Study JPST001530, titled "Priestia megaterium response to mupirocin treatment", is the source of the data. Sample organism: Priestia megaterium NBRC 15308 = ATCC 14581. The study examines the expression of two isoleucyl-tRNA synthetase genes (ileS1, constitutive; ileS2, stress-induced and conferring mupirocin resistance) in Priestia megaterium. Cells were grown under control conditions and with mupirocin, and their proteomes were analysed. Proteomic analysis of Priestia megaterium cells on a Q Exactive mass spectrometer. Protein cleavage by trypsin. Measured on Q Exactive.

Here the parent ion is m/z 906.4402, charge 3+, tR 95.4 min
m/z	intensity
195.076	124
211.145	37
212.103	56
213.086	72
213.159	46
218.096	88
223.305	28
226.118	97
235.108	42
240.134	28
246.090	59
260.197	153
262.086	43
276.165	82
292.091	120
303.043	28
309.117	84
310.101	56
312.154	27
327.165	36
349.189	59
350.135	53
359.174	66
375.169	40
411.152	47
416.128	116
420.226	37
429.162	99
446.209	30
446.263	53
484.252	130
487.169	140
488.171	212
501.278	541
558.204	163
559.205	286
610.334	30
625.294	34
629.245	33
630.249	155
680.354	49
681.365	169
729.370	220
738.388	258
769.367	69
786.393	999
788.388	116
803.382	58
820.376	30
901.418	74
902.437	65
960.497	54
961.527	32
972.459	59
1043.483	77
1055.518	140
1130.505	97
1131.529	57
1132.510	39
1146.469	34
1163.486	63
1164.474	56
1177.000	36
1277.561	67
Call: NM[Oxidation]ITGAAQMDGGILVVSAADGPMPQTR
Conf.: 0.55
Lower-ranked matches: NMITGAAQM[Oxidation]DGGILVVSAADGPMPQTR [0.35]
Localization is not certain.
Protein: Elongation factor Tu (tuf, A0A0B6AH72); Residues: 92-118
Interpreted peaks (first sequence): y2 at 276.165, y4 at 501.278, y6 at 729.370, y7 at 786.393, y8 at 901.418, y9 at 972.459, y10 at 1043.483, b2 at 262.086, b3 at 375.169, b8 at 803.382, b12 at 1163.486, y4-NH3 at 484.252, y7-NH3 at 769.367, b12-NH3 at 1146.469, internal-PQT at 327.165